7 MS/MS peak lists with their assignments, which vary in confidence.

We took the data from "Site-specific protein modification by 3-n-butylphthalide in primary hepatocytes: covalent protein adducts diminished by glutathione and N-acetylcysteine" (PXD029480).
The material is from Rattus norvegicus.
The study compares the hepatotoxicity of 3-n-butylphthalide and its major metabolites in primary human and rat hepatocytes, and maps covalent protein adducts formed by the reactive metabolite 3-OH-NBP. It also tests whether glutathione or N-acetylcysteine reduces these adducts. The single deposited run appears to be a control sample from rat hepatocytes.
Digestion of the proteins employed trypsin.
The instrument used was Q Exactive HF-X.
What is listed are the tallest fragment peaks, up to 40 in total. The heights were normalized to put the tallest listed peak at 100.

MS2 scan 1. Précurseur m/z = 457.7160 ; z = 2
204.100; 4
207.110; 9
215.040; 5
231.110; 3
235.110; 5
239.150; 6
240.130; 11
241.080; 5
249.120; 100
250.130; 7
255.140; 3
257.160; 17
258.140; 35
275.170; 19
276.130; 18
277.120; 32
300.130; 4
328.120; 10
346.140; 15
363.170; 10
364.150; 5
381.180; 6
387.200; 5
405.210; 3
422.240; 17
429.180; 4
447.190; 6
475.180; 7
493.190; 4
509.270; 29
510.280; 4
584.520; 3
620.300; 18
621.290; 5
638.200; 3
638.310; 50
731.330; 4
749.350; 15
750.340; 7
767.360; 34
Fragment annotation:
m/z 249.120: a_2
m/z 255.140: y_4++
m/z 257.160: y_2-H2O
m/z 258.140: y_2-NH3
m/z 275.170: y_2
m/z 277.120: b_2
m/z 346.140: internal-ESF-H2O
m/z 364.150: internal-ESF
m/z 405.210: y_3-NH3
m/z 422.240: y_3
m/z 475.180: b_4-H2O
m/z 493.190: b_4
m/z 509.270: y_4
m/z 620.300: y_5-H2O
m/z 621.290: y_5-NH3
m/z 638.310: y_5
m/z 749.350: y_6-H2O
m/z 750.340: y_6-NH3
m/z 767.360: y_6
Shortlist:
* FEESFQK, 99%
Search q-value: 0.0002
Measured neutral mass: 913.417 Da

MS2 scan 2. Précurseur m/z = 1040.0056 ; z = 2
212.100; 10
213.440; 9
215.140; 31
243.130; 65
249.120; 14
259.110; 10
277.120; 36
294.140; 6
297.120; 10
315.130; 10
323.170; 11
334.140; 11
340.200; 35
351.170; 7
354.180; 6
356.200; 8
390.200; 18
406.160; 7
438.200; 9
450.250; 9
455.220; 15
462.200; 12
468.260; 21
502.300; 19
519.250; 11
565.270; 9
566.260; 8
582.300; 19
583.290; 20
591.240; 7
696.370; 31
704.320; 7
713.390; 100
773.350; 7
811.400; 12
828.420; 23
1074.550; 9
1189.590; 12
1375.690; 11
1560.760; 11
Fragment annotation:
m/z 212.100: internal-PN
m/z 215.140: a_2
m/z 243.130: b_2
m/z 277.120: internal-EF
m/z 297.120: internal-EGQ-H2O
m/z 315.130: internal-EGQ
m/z 334.140: internal-FEG
m/z 390.200: b_3
m/z 406.160: internal-EFE
m/z 455.220: internal-DPNK
m/z 462.200: internal-FEGQ
m/z 502.300: y_4
m/z 519.250: b_4
m/z 582.300: internal-PNKQN
m/z 696.370: y_6-NH3
m/z 704.320: b_6
m/z 713.390: y_6
m/z 773.350: b_7-H2O
m/z 811.400: y_7-NH3
m/z 828.420: y_7
m/z 1074.550: y_9
m/z 1189.590: y_10
m/z 1375.690: y_12
m/z 1560.760: y_14
Shortlist:
* IEFEGQSVDFVDPNKQNL, 99%
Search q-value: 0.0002
Measured neutral mass: 2077.997 Da

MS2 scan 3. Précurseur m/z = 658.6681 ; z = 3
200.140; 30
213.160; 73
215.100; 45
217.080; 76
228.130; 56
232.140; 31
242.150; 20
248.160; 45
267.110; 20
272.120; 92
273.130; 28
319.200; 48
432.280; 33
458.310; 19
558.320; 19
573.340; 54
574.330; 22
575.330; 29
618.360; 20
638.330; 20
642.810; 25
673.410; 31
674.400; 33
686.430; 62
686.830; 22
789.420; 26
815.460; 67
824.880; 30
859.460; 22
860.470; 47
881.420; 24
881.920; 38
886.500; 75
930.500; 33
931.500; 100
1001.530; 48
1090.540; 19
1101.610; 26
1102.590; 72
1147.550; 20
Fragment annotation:
m/z 213.160: b_2
m/z 248.160: y_2
m/z 319.200: y_3
m/z 432.280: y_4
m/z 618.360: y_5
m/z 642.810: y_10++
m/z 824.880: y_13++
m/z 881.420: y_14++
m/z 881.920: y_14++ iso1
m/z 1147.550: y_9
Shortlist:
* LVLNYSHDYNHWLATK, 99%
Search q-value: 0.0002
Measured neutral mass: 1972.982 Da

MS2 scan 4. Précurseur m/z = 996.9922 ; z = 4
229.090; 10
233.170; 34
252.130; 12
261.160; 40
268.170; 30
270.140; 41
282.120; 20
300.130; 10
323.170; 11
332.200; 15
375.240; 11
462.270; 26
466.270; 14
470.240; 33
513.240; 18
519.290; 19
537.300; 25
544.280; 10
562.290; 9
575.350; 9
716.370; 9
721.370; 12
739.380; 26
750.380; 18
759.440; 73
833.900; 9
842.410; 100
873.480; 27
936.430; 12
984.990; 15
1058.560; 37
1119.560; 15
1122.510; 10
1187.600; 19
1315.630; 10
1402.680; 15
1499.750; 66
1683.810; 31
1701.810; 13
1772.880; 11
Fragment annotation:
m/z 261.160: b_2
m/z 300.130: internal-NAN
m/z 332.200: b_3
m/z 375.240: y_3
m/z 462.270: y_4
m/z 466.270: internal-PATPV
m/z 470.240: internal-PVAW[Oxidation]
m/z 537.300: internal-PATPVA
m/z 544.280: b_5-H2O
m/z 562.290: b_5
m/z 575.350: y_5
m/z 716.370: b_7-H2O
m/z 750.380: y_14++
m/z 759.440: y_7
m/z 842.410: y_15-H2O++
m/z 873.480: y_8
m/z 936.430: b_9
m/z 984.990: y_18++
m/z 1058.560: y_10
m/z 1119.560: y_21++
m/z 1122.510: b_10
m/z 1187.600: y_11
m/z 1402.680: y_13
m/z 1499.750: y_14
m/z 1683.810: y_15-H2O
m/z 1701.810: y_15
m/z 1772.880: y_16
Shortlist:
* LFATEATSDWLNANNVPATPVAW[Oxidation]PSQEGQNPSLSSIR, 55%
* LFATEATSDWLNANNVPATP[Oxidation]VAWPSQEGQNPSLSSIR, 30%
Measured neutral mass: 3983.940 Da

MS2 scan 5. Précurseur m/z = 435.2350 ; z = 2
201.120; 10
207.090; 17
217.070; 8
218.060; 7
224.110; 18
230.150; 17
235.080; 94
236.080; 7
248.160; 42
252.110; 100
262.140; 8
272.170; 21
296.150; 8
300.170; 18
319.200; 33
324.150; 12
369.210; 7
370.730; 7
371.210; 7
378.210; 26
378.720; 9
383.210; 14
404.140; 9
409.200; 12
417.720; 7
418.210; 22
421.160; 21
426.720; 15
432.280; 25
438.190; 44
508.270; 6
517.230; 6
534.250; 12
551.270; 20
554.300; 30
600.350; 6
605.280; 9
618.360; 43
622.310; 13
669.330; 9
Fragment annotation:
m/z 224.110: a_2
m/z 230.150: y_2-H2O
m/z 235.080: b_2-NH3
m/z 248.160: y_2
m/z 252.110: b_2
m/z 300.170: internal-WL
m/z 319.200: y_3
m/z 369.210: y_6-H2O++
m/z 371.210: internal-WLA
m/z 378.210: y_6++
m/z 421.160: b_3-NH3
m/z 426.720: p-NH3++
m/z 432.280: y_4
m/z 438.190: b_3
m/z 534.250: b_4-NH3
m/z 551.270: b_4
m/z 600.350: y_5-H2O
m/z 605.280: b_5-NH3
m/z 618.360: y_5
m/z 622.310: b_5
Shortlist:
* NHWLATK, 98%
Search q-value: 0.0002
Measured neutral mass: 868.455 Da

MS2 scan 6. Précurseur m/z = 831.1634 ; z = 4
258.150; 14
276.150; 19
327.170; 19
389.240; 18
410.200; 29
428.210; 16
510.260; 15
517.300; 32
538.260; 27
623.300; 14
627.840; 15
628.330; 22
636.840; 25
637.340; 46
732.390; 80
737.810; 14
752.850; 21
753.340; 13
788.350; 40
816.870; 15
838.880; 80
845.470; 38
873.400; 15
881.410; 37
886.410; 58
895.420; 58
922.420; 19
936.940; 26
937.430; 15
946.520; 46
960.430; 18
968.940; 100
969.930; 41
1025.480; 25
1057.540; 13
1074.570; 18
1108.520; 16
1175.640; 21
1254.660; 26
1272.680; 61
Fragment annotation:
m/z 258.150: y_2-H2O
m/z 276.150: y_2
m/z 389.240: y_3
m/z 517.300: y_5
m/z 538.260: b_5
m/z 623.300: b_12++
m/z 627.840: y_12-H2O++
m/z 628.330: y_6-NH3
m/z 636.840: y_12++
m/z 637.340: b_6
m/z 732.390: y_7
m/z 752.850: b_15++
m/z 788.350: b_16++
m/z 838.880: b_17++
m/z 845.470: y_8
m/z 881.410: b_8
m/z 886.410: b_18-H2O++
m/z 895.420: b_18++
m/z 946.520: y_9
m/z 968.940: b_19++
m/z 1025.480: b_20++
m/z 1057.540: y_10-NH3
m/z 1074.570: y_10
m/z 1108.520: b_11
m/z 1175.640: y_11
m/z 1254.660: y_12-H2O
m/z 1272.680: y_12
Shortlist:
* AISEHVEDAGVHSGDATLM[Oxidation]LPTQTISQGAIEK, 99%
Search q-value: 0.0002
Measured neutral mass: 3320.624 Da

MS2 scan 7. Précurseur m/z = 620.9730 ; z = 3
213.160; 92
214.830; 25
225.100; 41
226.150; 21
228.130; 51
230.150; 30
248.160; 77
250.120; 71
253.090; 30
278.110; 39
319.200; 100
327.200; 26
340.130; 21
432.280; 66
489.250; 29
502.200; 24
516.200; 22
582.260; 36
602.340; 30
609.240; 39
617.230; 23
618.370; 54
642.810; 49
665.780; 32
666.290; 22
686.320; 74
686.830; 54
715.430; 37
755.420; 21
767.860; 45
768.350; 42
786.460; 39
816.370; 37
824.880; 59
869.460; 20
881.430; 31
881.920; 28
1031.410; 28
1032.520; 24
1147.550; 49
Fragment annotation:
m/z 213.160: b_2
m/z 225.100: internal-SH
m/z 230.150: y_2-H2O
m/z 248.160: y_2
m/z 319.200: y_3
m/z 327.200: b_3
m/z 432.280: y_4
m/z 618.370: y_5
m/z 642.810: y_10++
m/z 686.320: y_11++
m/z 755.420: y_6
m/z 767.860: y_12++
m/z 816.370: y_13-NH3++
m/z 824.880: y_13++
m/z 869.460: y_7
m/z 881.430: y_14++
m/z 1032.520: y_8
m/z 1147.550: y_9
Shortlist:
* VLNYSHDYNHWLATK, 99%
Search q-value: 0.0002
Measured neutral mass: 1859.897 Da